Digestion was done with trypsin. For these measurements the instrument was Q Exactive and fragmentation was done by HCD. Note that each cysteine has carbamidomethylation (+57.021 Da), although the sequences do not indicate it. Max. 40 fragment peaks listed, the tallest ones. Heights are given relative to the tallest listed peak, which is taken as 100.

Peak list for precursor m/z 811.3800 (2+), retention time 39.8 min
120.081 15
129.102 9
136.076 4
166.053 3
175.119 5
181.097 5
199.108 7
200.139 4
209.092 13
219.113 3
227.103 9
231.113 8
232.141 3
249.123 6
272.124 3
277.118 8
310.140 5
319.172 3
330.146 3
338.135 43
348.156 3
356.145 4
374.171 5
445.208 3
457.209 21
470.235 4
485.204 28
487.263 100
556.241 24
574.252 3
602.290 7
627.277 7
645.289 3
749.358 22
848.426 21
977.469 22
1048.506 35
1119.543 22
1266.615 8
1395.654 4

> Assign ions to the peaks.
y1 175.119, y2 232.141, y3 319.172, y5 487.263, y6 602.290, y7 749.358, y8 848.426, y9 977.469, y10 1048.506, y11 1119.543, y12 1266.615, y13 1395.654, b2 227.103, b3 356.145, b5 574.252, b6 645.289, y5-NH3 470.235, b2-H2O 209.092, b3-H2O 338.135, b4-H2O 485.204, b5-H2O 556.241, b6-H2O 627.277, a2 199.108, internal-FA 219.113, internal-EF-CO 249.123, internal-AAE 272.124, internal-EF 277.118, internal-EFA-H2O 330.146, internal-EFA 348.156, internal-PEF 374.171, internal-PEFA 445.208, F immonium 120.081

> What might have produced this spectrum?
  EPEFAAEVFDPASGR - 0.99

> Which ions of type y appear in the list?
y1, y2, y3, y5, y6, y7, y8, y9, y10, y11, y12 and y13.

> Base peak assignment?
The peak at m/z 487.263 is y5: the last 5 residues (PASGR), charge 1+.

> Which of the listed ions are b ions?
b2, b3, b5 and b6.